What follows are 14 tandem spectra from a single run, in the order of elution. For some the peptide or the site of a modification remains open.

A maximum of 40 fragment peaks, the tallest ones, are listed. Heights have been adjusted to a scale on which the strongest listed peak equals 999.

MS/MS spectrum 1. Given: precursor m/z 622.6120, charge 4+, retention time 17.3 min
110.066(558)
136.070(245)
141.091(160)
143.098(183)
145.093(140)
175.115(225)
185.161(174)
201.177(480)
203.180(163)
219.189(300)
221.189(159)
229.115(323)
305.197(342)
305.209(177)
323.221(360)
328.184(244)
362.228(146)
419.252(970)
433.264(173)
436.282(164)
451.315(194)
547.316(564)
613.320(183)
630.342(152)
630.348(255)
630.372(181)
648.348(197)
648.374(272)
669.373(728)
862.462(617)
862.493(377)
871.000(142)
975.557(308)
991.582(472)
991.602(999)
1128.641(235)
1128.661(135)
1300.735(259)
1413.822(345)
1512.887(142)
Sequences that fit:
  [iTRAQ8plex]-NQVSEIVMK[iTRAQ8plex]GNEVK[iTRAQ8plex] | probable, 90%
Share of listed intensity explained: 24% | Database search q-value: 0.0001
Peak identities:
m/z 419.25: b1
m/z 862.46: b5
m/z 547.32: b2
m/z 1413.82: y7
m/z 451.32: y1
m/z 305.21: whole tag
m/z 1512.89: y8

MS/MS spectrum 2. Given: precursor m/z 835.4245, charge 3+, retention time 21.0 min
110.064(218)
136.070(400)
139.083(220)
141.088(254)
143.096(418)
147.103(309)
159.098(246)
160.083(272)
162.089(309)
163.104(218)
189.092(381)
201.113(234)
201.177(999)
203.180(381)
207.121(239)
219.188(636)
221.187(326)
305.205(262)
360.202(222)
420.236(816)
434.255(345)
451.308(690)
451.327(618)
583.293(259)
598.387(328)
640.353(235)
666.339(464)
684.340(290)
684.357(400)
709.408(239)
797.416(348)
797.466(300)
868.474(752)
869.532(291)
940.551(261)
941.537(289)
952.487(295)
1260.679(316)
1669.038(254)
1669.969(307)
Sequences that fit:
  [iTRAQ8plex]-DYTIANESSNYSEQFK[iTRAQ8plex] | probable, 90%
Share of listed intensity explained: 24% | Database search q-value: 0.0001
Peak identities:
m/z 420.24: b1
m/z 868.47: b5
m/z 666.34: b3-H2O
m/z 684.36: b3
m/z 598.39: y2
m/z 952.49: y14-H2O 2+
m/z 583.29: b2
m/z 709.41: y3-NH3

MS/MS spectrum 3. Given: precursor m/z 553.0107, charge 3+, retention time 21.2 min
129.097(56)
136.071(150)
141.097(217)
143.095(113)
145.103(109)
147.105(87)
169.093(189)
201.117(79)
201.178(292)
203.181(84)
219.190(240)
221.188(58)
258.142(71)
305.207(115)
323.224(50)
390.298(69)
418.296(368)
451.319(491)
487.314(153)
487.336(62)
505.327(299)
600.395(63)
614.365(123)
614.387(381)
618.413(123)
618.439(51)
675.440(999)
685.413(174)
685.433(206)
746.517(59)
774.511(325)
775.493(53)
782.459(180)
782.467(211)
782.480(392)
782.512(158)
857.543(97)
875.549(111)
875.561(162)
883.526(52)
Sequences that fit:
  [iTRAQ8plex]-LSLGVTPAYK[iTRAQ8plex] | confident, 99%
Share of listed intensity explained: 54% | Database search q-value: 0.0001
Peak identities:
m/z 675.44: b4
m/z 451.32: y1
m/z 614.39: y2
m/z 418.30: b1
m/z 774.51: b5
m/z 505.33: b2
m/z 782.47: y4
m/z 685.41: y3
m/z 487.31: b2-H2O
m/z 618.41: b3
m/z 875.55: b6
m/z 857.54: b6-H2O
m/z 390.30: a1
m/z 600.40: b3-H2O
m/z 883.53: y5

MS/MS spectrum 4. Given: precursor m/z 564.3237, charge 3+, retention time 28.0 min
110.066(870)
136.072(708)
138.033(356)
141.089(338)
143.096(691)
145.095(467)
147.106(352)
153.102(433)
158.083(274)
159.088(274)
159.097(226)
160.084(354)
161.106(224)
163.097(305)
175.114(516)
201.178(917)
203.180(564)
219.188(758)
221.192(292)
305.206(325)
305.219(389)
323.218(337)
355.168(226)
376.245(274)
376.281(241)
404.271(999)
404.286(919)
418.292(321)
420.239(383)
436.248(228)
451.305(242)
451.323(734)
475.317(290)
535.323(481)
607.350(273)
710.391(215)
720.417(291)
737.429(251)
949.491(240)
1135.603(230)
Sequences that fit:
  [iTRAQ8plex]-VALGPGGDLMLTSR | probable, 90%
Share of listed intensity explained: 12% | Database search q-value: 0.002
Peak identities:
m/z 404.29: b1
m/z 720.42: y6
m/z 475.32: b2
m/z 376.28: a1
m/z 949.49: y9

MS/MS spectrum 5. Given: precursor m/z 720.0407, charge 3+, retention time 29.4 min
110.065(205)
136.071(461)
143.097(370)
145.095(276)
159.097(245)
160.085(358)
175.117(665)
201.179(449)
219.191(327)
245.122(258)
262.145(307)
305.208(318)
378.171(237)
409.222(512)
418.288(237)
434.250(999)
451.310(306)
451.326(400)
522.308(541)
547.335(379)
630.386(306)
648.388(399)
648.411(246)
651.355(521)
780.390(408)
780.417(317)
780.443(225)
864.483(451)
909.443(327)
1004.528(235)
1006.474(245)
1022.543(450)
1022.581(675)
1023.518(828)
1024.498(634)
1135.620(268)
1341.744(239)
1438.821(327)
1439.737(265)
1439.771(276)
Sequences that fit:
  [iTRAQ8plex]-ELTSETGINEEEIFSR | confident, 99%
Share of listed intensity explained: 40% | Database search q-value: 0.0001
Peak identities:
m/z 434.25: b1
m/z 175.12: y1
m/z 522.31: y4
m/z 651.36: y5
m/z 409.22: y3
m/z 1022.54: b7
m/z 780.39: y6
m/z 648.39: b3
m/z 547.34: b2
m/z 909.44: y7
m/z 630.39: b3-H2O
m/z 1135.62: b8
m/z 245.12: y2-NH3
m/z 1004.53: b7-H2O

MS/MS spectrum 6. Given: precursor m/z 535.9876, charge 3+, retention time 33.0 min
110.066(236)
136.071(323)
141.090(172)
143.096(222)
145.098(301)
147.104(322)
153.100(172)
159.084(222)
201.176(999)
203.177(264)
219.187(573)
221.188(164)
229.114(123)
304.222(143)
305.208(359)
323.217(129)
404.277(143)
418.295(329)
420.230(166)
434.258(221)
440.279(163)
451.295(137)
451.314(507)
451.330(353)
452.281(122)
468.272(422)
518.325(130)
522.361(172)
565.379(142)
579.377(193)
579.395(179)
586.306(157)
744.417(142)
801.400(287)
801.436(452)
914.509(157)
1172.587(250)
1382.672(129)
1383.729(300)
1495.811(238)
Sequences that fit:
  [iTRAQ8plex]-YFEGILGAK[iTRAQ8plex] | confident, 99%
Share of listed intensity explained: 19% | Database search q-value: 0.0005
Peak identities:
m/z 451.31: y1
m/z 468.27: b1
m/z 801.40: b4
m/z 579.38: y3
m/z 522.36: y2
m/z 440.28: a1
m/z 914.51: b5

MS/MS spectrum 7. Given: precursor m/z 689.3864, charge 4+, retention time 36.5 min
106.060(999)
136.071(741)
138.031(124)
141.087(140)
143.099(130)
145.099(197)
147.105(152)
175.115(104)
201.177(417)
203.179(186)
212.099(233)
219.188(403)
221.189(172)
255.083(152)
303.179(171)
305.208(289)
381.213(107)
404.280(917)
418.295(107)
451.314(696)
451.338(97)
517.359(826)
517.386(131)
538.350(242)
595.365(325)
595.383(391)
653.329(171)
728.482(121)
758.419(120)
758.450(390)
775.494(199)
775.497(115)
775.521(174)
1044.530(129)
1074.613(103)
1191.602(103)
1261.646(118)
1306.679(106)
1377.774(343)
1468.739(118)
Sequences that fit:
  [iTRAQ8plex]-GTHTIDDFNYPSITLPNLK[iTRAQ8plex] | likely, 75%
  [iTRAQ8plex]-IHSC[Carbamidomethyl]DSLTSLSLDVFPNLK[iTRAQ8plex] | unlikely, 15%
Peak identities, assuming the first:
m/z 451.31: y1
m/z 595.38: y8 2+
m/z 653.33: b9 2+
m/z 1044.53: b7
m/z 775.50: y4
m/z 1191.60: b8

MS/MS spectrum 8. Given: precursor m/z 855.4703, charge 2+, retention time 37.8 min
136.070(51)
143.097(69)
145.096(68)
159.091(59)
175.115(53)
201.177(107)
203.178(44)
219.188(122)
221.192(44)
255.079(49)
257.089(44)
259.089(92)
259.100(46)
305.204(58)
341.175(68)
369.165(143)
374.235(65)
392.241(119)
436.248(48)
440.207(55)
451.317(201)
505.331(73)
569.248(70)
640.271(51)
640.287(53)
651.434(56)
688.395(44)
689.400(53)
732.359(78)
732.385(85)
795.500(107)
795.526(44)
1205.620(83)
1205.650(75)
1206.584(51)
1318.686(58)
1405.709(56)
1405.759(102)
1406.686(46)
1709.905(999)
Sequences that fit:
  [iTRAQ8plex]-SLPSMSDILEASR | probable, 90%
Share of listed intensity explained: 37% | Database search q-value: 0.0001
Peak identities:
m/z 1709.91: parent
m/z 392.24: b1
m/z 505.33: b2
m/z 1318.69: y12
m/z 175.12: y1
m/z 689.40: b4
m/z 688.40: y6

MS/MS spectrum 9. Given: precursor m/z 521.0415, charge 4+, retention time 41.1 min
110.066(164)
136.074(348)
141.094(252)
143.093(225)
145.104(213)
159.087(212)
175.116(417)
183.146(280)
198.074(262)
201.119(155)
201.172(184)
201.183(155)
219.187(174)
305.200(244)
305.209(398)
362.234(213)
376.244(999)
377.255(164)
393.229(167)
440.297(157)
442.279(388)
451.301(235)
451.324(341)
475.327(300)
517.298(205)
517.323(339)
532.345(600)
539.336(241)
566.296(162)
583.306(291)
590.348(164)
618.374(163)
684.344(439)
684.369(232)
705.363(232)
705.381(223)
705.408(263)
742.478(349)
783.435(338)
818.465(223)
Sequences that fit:
  [iTRAQ8plex]-AVGPIVDGDAVVTFNFR | probable, 90%
Share of listed intensity explained: 31% | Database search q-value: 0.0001
Peak identities:
m/z 376.24: b1
m/z 532.35: b3
m/z 684.34: y5
m/z 175.12: y1
m/z 742.48: b5
m/z 475.33: b2
m/z 583.31: y4

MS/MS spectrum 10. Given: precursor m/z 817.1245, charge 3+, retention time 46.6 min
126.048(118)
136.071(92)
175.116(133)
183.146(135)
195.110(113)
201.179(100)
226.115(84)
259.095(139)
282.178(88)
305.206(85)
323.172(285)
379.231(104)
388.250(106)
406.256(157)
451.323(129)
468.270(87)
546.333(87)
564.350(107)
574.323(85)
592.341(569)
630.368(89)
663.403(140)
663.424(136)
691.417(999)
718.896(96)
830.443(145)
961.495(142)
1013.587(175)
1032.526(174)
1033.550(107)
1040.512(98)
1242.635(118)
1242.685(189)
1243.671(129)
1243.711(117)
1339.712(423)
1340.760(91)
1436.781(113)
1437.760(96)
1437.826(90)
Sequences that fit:
  [iTRAQ8plex]-TWVPPQPPPIAMAEAAEAIR | confident, 99%
Share of listed intensity explained: 61% | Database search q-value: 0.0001
Peak identities:
m/z 691.42: b3
m/z 592.34: b2
m/z 1339.71: y13
m/z 323.17: internal-PPQ
m/z 1013.59: b6
m/z 1032.53: y10
m/z 406.26: b1
m/z 830.44: y8
m/z 961.50: y9
m/z 663.40: a3
m/z 175.12: y1
m/z 1242.64: y12
m/z 1436.78: y14
m/z 564.35: a2
m/z 718.90: y14 2+
m/z 630.37: y6
m/z 574.32: b2-H2O

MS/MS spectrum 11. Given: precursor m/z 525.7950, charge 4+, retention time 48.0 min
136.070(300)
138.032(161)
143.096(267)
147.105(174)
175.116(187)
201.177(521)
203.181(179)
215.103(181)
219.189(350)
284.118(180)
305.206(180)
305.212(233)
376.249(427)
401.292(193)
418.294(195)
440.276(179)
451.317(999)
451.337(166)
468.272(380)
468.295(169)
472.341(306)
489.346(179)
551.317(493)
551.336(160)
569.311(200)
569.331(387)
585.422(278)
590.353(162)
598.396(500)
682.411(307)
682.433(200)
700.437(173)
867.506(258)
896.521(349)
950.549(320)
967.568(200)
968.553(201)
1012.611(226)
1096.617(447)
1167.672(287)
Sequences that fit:
  [iTRAQ8plex]-YTIVDAFTESAFK[iTRAQ8plex] | probable, 85%
Share of listed intensity explained: 37%
Peak identities:
m/z 451.32: y1
m/z 598.40: y2
m/z 551.32: b2-H2O
m/z 1096.62: b7-H2O
m/z 569.33: b2
m/z 468.27: b1
m/z 682.41: b3
m/z 305.21: whole tag
m/z 968.55: y6-H2O
m/z 440.28: a1

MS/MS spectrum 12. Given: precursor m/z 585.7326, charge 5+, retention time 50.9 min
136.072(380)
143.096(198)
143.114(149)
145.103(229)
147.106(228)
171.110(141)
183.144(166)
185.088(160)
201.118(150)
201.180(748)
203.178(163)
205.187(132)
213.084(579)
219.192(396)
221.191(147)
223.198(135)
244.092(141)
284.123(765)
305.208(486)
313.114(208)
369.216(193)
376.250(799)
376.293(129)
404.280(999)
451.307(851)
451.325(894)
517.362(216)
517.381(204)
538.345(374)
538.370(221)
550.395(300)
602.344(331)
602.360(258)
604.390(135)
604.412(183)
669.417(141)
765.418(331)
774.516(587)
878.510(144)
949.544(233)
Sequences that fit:
  [iTRAQ8plex]-VISLGIGDTTEPIPDAITSAMSK[iTRAQ8plex] | probable, 90%
Share of listed intensity explained: 31% | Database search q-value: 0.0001
Peak identities:
m/z 404.28: b1
m/z 451.33: y1
m/z 284.12: internal-PDA
m/z 774.52: b5
m/z 538.35: y2
m/z 517.36: b2
m/z 604.39: b3
m/z 376.29: a1

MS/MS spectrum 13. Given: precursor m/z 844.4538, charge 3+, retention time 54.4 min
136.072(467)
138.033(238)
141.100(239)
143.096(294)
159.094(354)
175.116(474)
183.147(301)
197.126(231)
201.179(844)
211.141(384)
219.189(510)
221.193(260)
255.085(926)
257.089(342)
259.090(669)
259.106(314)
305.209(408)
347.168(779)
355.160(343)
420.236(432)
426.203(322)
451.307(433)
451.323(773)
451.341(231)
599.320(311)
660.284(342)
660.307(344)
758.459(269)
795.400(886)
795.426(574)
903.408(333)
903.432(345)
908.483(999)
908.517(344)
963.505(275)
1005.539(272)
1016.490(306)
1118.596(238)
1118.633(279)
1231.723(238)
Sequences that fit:
  [iTRAQ8plex]-NGFGNLPIIVGEIGWPTDGDR | probable, 90%
Share of listed intensity explained: 15% | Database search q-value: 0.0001
Peak identities:
m/z 347.17: y3
m/z 175.12: y1
m/z 159.09: imm(W)
m/z 660.28: y6
m/z 903.41: y8
m/z 1016.49: y9

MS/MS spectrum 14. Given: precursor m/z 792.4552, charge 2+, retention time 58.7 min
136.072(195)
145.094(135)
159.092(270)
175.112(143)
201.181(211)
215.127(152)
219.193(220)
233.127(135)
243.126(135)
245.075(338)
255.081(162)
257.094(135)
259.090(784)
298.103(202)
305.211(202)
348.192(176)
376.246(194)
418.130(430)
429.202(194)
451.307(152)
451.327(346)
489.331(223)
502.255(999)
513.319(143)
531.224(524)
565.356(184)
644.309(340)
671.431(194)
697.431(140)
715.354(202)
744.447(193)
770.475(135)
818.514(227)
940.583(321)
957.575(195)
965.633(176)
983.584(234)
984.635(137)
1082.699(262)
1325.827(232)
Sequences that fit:
  [Acetyl]-MDELLAVVGYK[iTRAQ8plex] | probable, 90%
Share of listed intensity explained: 14% | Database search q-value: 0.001
Peak identities:
m/z 418.13: b3
m/z 644.31: b5
m/z 940.58: y6
m/z 305.21: whole tag
m/z 770.48: y4

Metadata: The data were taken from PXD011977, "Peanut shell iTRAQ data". Sampled organism(s): Arachis hypogaea. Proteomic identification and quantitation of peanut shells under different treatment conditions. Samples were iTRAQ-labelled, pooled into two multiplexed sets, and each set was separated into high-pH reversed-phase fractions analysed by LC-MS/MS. The proteins had been digested by trypsin. Measured on TripleTOF 5600.